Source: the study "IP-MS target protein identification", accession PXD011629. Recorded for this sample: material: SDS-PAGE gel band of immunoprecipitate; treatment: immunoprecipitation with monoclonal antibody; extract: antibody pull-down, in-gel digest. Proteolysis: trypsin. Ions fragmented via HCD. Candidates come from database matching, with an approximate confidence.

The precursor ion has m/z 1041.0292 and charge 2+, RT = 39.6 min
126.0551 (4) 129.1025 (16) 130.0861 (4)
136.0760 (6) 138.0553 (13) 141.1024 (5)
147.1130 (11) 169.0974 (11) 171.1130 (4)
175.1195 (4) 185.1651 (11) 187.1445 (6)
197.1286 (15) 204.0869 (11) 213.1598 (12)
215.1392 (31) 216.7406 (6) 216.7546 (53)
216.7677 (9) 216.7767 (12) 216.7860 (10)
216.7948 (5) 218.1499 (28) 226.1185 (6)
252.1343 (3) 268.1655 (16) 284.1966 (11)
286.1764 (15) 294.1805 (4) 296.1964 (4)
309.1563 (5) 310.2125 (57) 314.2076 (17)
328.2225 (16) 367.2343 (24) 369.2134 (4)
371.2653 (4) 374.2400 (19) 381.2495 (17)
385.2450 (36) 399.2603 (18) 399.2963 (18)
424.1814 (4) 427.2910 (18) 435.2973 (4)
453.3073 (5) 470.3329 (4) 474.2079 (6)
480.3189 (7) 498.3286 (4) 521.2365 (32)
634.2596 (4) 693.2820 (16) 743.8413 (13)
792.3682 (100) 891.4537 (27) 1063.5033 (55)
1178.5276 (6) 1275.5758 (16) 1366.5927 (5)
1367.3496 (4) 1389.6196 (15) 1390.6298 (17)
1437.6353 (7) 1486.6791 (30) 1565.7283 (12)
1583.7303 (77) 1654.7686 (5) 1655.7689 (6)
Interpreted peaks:
147.1130,y1
218.1499,y2
374.2400,y4
891.4537,y10
1063.5033,y12
1178.5276,y13
1275.5758,y14
1389.6196,y16
1486.6791,y17
743.8413,y17 2+
1583.7303,y18
792.3682,y18 2+
1654.7686,y19
215.1392,b2
328.2225,b3
427.2910,b4
498.3286,b5
129.1025,y1-H2O
130.0861,y1-NH3
1565.7283,y18-H2O
197.1286,b2-H2O
310.2125,b3-H2O
480.3189,b5-H2O
187.1445,a2
399.2963,a4
470.3329,a5
141.1024,internal AP-CO
169.0974,internal AP
171.1130,internal VA
185.1651,internal LV-CO
213.1598,internal LV
252.1343,internal PPG
268.1655,internal VAP
284.1966,internal LVA
296.1964,internal TLV-H2O
309.1563,internal PPGG
314.2076,internal TLV
381.2495,internal LVAP
385.2450,internal TLVA
424.1814,internal PGGPN[Deamidated]
521.2365,internal PPGGPN[Deamidated]
1390.6298,y16 iso1
1655.7689,y19 iso1
Candidate: LTLVAPPGGPN[Deamidated]GDSSGGTQGVAK, firm
PTMs: deamidation on N11
Precursor error: +0.1 ppm
Bonds covered: 13 of 22
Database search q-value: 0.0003
Source protein: Ubinuclein-1 (UBN1, Q9NPG3)
Residues: 964-986
Protein's organism: Homo sapiens
Observed mass: 2080.044 Da